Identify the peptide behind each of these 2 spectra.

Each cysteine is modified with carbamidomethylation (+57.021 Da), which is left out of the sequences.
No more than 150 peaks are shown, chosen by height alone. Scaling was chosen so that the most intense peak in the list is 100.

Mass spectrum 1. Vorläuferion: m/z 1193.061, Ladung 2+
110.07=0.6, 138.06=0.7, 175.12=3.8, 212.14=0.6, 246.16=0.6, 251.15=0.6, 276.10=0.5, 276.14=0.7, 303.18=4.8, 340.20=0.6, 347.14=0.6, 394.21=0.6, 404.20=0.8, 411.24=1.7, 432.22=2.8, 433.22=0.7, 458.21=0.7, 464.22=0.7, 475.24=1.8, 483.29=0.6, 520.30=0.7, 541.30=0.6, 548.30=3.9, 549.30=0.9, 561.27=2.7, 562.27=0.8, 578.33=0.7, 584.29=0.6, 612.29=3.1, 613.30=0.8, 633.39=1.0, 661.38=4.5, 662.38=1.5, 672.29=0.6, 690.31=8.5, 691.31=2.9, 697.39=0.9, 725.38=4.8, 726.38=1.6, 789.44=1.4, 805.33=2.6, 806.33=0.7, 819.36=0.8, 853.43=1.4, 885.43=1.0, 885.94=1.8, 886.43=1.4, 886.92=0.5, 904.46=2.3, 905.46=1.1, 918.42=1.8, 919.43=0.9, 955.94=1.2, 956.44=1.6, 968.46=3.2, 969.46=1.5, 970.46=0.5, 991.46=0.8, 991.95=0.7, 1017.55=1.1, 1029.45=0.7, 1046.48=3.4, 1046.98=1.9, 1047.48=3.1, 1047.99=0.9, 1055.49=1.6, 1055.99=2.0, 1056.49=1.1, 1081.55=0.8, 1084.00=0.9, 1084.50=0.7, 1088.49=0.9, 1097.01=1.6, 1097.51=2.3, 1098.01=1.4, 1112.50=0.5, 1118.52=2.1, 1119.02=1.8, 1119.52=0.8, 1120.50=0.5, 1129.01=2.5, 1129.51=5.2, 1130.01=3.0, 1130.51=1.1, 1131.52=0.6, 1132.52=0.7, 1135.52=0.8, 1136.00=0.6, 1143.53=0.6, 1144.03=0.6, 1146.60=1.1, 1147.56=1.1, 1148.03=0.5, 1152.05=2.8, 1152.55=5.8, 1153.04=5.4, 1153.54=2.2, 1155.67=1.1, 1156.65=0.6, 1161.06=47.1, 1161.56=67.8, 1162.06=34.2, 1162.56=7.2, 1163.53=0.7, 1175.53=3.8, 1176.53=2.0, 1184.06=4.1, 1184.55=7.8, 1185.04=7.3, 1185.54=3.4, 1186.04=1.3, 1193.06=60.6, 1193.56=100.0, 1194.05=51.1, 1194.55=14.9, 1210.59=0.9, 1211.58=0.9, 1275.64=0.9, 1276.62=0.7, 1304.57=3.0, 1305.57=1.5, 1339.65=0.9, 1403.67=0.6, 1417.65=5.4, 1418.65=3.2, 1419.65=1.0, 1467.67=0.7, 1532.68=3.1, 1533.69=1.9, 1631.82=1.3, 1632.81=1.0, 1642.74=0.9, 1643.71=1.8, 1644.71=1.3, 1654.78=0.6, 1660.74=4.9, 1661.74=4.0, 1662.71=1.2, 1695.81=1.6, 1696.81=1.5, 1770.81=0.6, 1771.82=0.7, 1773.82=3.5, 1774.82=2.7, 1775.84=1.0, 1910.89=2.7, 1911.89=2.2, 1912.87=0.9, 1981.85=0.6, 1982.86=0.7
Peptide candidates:
  KM[Oxidation]QAHIQDLEEQLDEEEGAR [confident]
Precursor neutral mass: 2384.107 Da
Peak identities: 175.12 y(1), 246.16 y(2), 303.18 y(3), 432.22 y(4), 561.27 y(5), 690.31 y(6), 805.33 y(7), 918.42 y(8), 1046.48 y(9), 1175.53 y(10), 1304.57 y(11), 1417.65 y(12), 1532.68 y(13), 1660.74 y(14), 1773.82 y(15), 1910.89 y(16), 955.94 y(16)++, 991.46 y(17)++, 1055.49 y(18)++, 1129.01 y(19)++, 276.14 b(2), 404.20 b(3), 475.24 b(4), 612.29 b(5), 725.38 b(6), 853.43 b(7), 968.46 b(8), 1081.55 b(9), 1210.59 b(10), 1339.65 b(11), 1467.67 b(12), 1695.81 b(14), 672.29 y(6)-H2O, 1029.45 y(9)-NH3, 1642.74 y(14)-H2O, 1643.71 y(14)-NH3, 1120.50 y(19)-NH3++, 212.14 b(2)-CH4SO, 340.20 b(3)-CH4SO, 411.24 b(4)-CH4SO, 458.21 b(4)-NH3, 548.30 b(5)-CH4SO, 661.38 b(6)-CH4SO, 789.44 b(7)-CH4SO, 904.46 b(8)-CH4SO, 1017.55 b(9)-CH4SO, 1275.64 b(11)-CH4SO, 1097.01 b(19)-H2O++, 584.29 a(5), 1161.06 parent-CH4SO++, 1184.06 parent-H2O++, 1184.55 parent-NH3++, 1193.06 parent++, 251.15 internal-HI, 276.10 internal-M[Oxidation]Q, 347.14 internal-M[Oxidation]QA, 110.07 imm(H), 433.22 y(4) iso1, 549.30 b(5)-CH4SO iso1, 562.27 y(5) iso1, 613.30 b(5) iso1, 662.38 b(6)-CH4SO iso1, 691.31 y(6) iso1, 726.38 b(6) iso1, 806.33 y(7) iso1, 905.46 b(8)-CH4SO iso1, 956.44 y(16)++ iso1, 969.46 b(8) iso1, 970.46 b(8) iso2, 991.95 y(17)++ iso1, 1047.48 y(9) iso1, 1055.99 y(18)++ iso1, 1056.49 y(18)++ iso2, 1097.51 b(19)-H2O++ iso1, 1098.01 b(19)-H2O++ iso2, 1129.51 y(19)++ iso1, 1130.01 y(19)++ iso2, 1130.51 y(19)++ iso3, 1161.56 parent-CH4SO++ iso1, 1162.06 parent-CH4SO++ iso2, 1162.56 parent-CH4SO++ iso3, 1176.53 y(10) iso1, 1185.04 parent-NH3++ iso1, 1185.54 parent-NH3++ iso2, 1186.04 parent-NH3++ iso3, 1193.56 parent++ iso1, 1194.05 parent++ iso2, 1194.55 parent++ iso3, 1305.57 y(11) iso1, 1418.65 y(12) iso1, 1419.65 y(12) iso2, 1533.69 y(13) iso1, 1644.71 y(14)-NH3 iso1, 1661.74 y(14) iso1, 1696.81 b(14) iso1, 1774.82 y(15) iso1, 1775.84 y(15) iso2, 1911.89 y(16) iso1

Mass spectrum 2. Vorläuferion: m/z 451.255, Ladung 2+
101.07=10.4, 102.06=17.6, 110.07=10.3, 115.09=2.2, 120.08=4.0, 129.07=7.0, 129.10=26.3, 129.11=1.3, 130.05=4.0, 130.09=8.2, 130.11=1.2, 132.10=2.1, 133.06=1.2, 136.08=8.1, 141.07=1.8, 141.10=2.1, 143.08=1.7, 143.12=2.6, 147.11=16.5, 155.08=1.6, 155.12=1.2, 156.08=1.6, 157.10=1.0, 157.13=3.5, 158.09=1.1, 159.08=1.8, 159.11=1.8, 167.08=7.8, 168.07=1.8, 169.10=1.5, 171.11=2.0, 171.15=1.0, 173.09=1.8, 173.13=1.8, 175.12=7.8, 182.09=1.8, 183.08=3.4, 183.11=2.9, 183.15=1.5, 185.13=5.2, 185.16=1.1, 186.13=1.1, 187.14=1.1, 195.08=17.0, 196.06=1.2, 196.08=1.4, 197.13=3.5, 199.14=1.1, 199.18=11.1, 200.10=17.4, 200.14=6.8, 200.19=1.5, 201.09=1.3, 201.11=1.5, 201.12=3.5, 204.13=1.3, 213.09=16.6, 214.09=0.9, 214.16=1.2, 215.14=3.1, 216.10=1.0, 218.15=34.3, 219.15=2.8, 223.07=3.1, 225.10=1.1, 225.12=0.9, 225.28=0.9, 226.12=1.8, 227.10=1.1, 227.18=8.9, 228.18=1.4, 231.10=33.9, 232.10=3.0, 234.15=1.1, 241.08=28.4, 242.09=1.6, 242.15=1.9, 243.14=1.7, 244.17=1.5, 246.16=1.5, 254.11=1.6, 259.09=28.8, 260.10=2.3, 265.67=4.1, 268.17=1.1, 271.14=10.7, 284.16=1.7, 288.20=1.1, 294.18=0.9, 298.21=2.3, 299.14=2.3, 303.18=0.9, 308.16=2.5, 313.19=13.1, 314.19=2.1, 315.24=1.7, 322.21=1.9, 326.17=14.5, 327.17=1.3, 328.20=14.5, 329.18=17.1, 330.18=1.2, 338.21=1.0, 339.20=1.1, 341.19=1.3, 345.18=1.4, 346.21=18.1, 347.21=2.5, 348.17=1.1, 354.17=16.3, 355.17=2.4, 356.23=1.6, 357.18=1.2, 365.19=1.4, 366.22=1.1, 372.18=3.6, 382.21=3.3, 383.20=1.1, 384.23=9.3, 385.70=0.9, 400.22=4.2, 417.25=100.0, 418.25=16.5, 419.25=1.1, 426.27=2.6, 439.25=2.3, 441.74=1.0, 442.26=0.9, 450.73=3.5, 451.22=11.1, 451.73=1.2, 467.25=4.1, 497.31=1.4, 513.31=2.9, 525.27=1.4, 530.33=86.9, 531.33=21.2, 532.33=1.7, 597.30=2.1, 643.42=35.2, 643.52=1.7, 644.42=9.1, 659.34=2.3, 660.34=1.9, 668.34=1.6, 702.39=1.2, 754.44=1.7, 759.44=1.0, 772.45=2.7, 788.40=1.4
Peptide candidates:
  EEILAQAK [confident]
Precursor neutral mass: 900.495 Da
Peak identities: 147.11 y(1), 218.15 y(2), 346.21 y(3), 417.25 y(4), 530.33 y(5), 265.67 y(5)++, 643.42 y(6), 322.21 y(6)++, 772.45 y(7), 259.09 b(2), 372.18 b(3), 129.10 y(1)-H2O, 130.09 y(1)-NH3, 200.14 y(2)-H2O, 201.12 y(2)-NH3, 328.20 y(3)-H2O, 329.18 y(3)-NH3, 400.22 y(4)-NH3, 513.31 y(5)-NH3, 754.44 y(7)-H2O, 241.08 b(2)-H2O, 354.17 b(3)-H2O, 467.25 b(4)-H2O, 102.06 a(1), 231.10 a(2), 157.13 internal-LA-CO, 185.13 internal-LA, 199.18 internal-IL-CO, 200.10 internal-AQ, 215.14 internal-EI-CO, 225.12 internal-EI-H2O, 227.18 internal-IL, 243.14 internal-EI, 271.14 internal-AQA, 298.21 internal-ILA, 313.19 internal-LAQ, 384.23 internal-LAQA, 426.27 internal-ILAQ, 101.07 imm(Q), 200.19 internal-IL-CO iso1, 219.15 y(2) iso1, 228.18 internal-IL iso1, 232.10 a(2) iso1, 242.09 b(2)-H2O iso1, 260.10 b(2) iso1, 314.19 internal-LAQ iso1, 330.18 y(3)-NH3 iso1, 347.21 y(3) iso1, 355.17 b(3)-H2O iso1, 418.25 y(4) iso1, 419.25 y(4) iso2, 531.33 y(5) iso1, 532.33 y(5) iso2, 644.42 y(6) iso1

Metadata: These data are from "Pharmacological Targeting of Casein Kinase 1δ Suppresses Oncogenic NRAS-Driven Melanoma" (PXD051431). The material is from Homo sapiens. The study asks how oncogenic NRAS Q61 mutants are stabilised in melanoma and identifies CK1δ and the deubiquitinase USP46 as regulators. Tandem affinity purification coupled to mass spectrometry was used to find interactors of FLAG-S-tagged NRAS Q61R and USP46, compared with an empty vector control, in melanoma cells. Proteolysis was carried out with trypsin. Which instrument and fragmentation? Q Exactive and HCD.